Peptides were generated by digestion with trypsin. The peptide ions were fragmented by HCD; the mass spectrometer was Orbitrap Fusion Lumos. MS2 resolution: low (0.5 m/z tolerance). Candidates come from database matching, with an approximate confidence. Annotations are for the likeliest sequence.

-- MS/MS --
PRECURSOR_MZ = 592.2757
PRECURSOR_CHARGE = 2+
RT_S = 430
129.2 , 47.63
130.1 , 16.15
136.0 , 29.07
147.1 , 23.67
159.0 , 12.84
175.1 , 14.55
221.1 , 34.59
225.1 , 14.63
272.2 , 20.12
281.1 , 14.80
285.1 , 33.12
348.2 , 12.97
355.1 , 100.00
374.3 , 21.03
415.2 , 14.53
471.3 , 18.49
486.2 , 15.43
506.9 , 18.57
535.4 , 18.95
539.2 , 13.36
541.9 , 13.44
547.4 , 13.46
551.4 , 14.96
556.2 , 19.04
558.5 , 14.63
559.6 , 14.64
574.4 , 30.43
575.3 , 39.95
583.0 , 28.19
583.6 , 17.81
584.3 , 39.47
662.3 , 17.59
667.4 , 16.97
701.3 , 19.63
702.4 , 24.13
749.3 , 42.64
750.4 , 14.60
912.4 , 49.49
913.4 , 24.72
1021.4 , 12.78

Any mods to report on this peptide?
No, none to report.

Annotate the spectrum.
y1-H2O at 129.2, imm(Y) at 136.0, y1 at 147.1, b2 at 159.0, b3 at 272.2, y10 2+ at 541.9, y5 at 575.3, p-H2O 2+ at 583.6, y6 at 662.3, y7 at 749.3, y7 isotope at 750.4, y8 at 912.4, y8 isotope at 913.4

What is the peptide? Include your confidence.
TGIYSSTSCHK
Assignment confidence: very strong, 99%

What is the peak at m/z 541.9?
Assignment for m/z 541.9: y10 2+, i.e. the last 10 residues (GIYSSTSCHK), charge 2+.

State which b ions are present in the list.
b2 and b3.

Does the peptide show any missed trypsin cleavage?
The peptide contains none.